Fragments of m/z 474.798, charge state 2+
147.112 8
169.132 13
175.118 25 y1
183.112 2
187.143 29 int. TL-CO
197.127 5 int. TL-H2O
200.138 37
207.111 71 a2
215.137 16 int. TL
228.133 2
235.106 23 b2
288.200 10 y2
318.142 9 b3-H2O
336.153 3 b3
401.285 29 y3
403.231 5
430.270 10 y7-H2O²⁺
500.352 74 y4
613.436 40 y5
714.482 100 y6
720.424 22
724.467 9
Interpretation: AYTLVLLR (0.99)
Modifications: none
Chemical formula: C45H77N11O11
Share of listed intensity explained: 82%
Bond coverage: 6 of 7
Measured neutral mass: 947.581 Da
Order not shown by the fragments: A1-Y2

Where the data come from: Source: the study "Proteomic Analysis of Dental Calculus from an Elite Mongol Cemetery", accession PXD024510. Sample conditions: organism: Homo sapiens; material: dental calculus (archaeological); extract: SP3 protein extraction, trypsin digest. The protein sample was treated with trypsin for digestion. The measurements were made on Q Exactive.